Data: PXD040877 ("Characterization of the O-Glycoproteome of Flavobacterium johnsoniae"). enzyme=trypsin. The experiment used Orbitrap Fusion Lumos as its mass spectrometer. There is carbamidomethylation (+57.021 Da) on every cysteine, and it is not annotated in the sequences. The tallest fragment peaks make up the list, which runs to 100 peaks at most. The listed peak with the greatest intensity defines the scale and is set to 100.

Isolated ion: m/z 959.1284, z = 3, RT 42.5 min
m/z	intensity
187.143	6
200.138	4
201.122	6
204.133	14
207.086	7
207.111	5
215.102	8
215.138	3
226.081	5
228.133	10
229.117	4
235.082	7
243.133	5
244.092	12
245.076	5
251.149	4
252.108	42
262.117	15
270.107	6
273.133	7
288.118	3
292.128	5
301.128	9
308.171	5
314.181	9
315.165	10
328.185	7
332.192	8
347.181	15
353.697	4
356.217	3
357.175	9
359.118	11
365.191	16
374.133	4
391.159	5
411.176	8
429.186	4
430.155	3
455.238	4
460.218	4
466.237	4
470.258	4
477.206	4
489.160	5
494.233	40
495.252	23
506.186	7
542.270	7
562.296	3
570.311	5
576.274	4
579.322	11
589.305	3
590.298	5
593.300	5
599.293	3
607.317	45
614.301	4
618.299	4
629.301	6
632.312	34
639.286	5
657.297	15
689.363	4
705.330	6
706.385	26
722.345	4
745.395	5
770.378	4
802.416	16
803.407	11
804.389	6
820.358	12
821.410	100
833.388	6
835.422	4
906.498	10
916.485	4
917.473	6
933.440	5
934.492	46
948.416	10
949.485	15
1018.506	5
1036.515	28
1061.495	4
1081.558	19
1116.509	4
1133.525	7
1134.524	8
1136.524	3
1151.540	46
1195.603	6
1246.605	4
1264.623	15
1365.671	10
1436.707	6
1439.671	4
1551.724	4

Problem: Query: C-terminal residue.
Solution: Lysine, written K.

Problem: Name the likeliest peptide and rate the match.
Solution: HNLEIVDIFNEDATLN[Deamidated]SFGLHYQGK, 99%

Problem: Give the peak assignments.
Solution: 187.143 is int(TL-CO), 200.138 is int(NL-CO), 201.122 is int(DI-CO), 204.133 is y2, 215.102 is int(VD), 215.138 is int(TL), 226.081 is int(NE-H2O), 228.133 is int(NL), 229.117 is int(DI), 235.082 is b2-NH3, 243.133 is int(LE), 244.092 is int(NE), 245.076 is int(ED), 251.149 is int(LH), 252.108 is b2, 262.117 is int(FN), 270.107 is int(DAT-H2O), 273.133 is int(HY-CO), 288.118 is int(DAT), 292.128 is int(YQ), 301.128 is int(HY), 308.171 is int(GLH), 314.181 is y3-H2O, 315.165 is y3-NH3, 328.185 is int(IVD), 332.192 is y3, 347.181 is b3-H2O, 353.697 is b6++, 356.217 is int(LEI), 357.175 is int(NLE), 359.118 is int(NED), 365.191 is b3, 391.159 is int(FNE), 429.186 is int(HYQ), 430.155 is int(NEDA), 455.238 is int(FGLH), 466.237 is a4, 470.258 is int(NLEI), 477.206 is b4-NH3, 494.233 is b4, 495.252 is y4, 506.186 is int(FNED), 542.270 is int(LHYQ), 576.274 is y10++, 579.322 is a5, 589.305 is b5-H2O, 607.317 is b5, 632.312 is y5, 689.363 is b6-NH3, 706.385 is b6, 745.395 is y6, 802.416 is y7, 803.407 is b7-H2O, 804.389 is b7-NH3, 821.410 is b7, 906.498 is a8, 916.485 is b8-H2O, 917.473 is b8-NH3, 934.492 is b8, 949.485 is y8, 1018.506 is y9-H2O, 1036.515 is y9, 1081.558 is b9, 1133.525 is y10-H2O, 1134.524 is y10-NH3, 1151.540 is y10, 1195.603 is b10, 1246.605 is y11-H2O, 1264.623 is y11, 1365.671 is y12, 1436.707 is y13, 1439.671 is b12, 1551.724 is y14

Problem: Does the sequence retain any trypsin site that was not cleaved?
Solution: None present.

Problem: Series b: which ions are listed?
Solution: b2, b3, b4, b5, b6, b7, b8, b9, b10 and b12.